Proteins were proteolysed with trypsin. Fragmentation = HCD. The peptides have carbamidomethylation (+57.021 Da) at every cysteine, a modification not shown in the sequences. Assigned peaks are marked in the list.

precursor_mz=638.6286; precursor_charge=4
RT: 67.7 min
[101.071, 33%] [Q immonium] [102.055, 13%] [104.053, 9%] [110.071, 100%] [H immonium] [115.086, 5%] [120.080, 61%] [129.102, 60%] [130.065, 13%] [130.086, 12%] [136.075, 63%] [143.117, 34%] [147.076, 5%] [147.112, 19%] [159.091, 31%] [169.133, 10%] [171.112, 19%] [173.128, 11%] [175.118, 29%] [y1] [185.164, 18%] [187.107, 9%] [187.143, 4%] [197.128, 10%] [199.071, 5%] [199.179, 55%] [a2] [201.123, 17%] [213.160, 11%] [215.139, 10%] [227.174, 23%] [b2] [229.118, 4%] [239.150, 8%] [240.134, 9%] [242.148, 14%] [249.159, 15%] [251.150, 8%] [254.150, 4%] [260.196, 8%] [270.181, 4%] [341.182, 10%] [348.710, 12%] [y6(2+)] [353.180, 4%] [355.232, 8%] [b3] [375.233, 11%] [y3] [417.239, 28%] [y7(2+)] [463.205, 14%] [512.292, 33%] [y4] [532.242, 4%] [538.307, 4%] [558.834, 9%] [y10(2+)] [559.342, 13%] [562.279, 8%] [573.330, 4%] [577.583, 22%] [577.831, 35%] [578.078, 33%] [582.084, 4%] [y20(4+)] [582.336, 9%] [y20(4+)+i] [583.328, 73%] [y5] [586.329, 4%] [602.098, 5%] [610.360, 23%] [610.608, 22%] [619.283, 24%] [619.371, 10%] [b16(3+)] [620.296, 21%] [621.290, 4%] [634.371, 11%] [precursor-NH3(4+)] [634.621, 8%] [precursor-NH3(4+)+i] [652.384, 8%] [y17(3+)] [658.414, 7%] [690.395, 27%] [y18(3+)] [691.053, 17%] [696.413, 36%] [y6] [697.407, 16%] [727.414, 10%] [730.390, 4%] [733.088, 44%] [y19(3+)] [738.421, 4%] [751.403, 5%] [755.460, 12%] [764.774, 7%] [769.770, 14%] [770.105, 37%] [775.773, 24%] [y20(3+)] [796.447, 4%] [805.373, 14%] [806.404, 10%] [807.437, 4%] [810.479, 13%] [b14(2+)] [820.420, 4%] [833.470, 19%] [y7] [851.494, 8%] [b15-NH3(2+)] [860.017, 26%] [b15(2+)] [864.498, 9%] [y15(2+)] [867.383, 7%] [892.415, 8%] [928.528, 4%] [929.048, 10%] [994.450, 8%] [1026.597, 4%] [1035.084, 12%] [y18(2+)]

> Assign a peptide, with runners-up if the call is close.
ILQKNNLNLLRDLAVHIAHSLR
Reliability: 0.99